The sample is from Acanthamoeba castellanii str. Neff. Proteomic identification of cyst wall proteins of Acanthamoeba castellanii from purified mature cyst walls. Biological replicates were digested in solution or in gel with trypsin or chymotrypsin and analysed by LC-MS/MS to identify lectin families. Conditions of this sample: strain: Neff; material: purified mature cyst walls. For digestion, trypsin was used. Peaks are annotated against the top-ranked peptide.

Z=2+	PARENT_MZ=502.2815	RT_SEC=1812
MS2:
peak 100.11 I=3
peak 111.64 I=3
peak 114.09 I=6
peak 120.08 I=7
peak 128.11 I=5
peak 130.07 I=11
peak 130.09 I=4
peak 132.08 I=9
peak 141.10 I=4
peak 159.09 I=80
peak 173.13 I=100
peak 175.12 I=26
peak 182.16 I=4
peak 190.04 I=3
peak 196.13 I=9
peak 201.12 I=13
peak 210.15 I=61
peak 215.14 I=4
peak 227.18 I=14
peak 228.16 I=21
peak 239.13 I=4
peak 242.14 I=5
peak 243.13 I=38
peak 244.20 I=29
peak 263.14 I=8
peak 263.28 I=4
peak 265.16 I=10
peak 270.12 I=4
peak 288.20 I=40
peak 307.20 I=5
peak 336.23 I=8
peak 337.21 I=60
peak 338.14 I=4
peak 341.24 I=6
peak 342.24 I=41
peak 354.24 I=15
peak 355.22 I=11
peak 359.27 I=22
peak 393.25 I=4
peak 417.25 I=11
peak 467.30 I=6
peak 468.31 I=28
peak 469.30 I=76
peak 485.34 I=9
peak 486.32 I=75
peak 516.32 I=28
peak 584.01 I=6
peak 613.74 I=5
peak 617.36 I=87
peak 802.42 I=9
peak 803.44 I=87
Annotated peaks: 175.12 y1 +R | 288.20 y2 +I | 417.25 y3 +E | 516.32 y4 +V | 617.36 y5 +T | 803.44 y6 +W | 201.12 b2 +SL | 173.13 a2 | 215.14 EI-28 internal | 243.13 EI internal | 159.09 immonium W
Ranking:
* SLWTVEIR (almost certain)
Modified residues: none | Molecular formula: C46H74N12O13 | Error: -1.4 ppm | Cleavages seen: 6 of 7 | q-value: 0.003